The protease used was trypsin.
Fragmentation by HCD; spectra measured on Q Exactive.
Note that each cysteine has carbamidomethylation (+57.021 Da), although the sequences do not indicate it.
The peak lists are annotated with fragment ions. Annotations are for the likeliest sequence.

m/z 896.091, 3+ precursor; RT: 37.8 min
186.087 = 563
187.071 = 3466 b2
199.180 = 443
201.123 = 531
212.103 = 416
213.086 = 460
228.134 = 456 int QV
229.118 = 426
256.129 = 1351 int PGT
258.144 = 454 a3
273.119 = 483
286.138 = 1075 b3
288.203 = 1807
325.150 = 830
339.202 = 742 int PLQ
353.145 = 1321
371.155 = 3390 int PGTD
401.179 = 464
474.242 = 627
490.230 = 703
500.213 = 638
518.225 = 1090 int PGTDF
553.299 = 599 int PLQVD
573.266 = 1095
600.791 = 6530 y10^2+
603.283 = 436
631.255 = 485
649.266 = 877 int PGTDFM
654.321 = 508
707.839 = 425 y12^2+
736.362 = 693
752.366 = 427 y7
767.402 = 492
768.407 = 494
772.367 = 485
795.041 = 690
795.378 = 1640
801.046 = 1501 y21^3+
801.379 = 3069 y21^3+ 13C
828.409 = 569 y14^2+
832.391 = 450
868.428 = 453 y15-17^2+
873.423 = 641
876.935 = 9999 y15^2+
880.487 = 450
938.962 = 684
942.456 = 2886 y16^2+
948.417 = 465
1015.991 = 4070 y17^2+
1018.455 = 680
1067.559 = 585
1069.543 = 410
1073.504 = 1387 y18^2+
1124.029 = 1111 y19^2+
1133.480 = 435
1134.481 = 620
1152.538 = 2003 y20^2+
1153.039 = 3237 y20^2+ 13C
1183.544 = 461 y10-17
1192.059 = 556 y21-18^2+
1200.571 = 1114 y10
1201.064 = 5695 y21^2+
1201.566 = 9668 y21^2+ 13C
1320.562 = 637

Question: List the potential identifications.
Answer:
1) DAVPGTDFMPLQVDYREQYSAAGR [0.99]
Another precursor seems to contribute: ERDPGVLIGEVEAWDADQTEANNR/3 at m/z 895.42, with 401.179: b3, 474.242: y4, 603.283: y5, 654.321: b6, 767.402: b7, 832.391: y7, 880.487: b8, 1018.455: y9, 1133.480: y10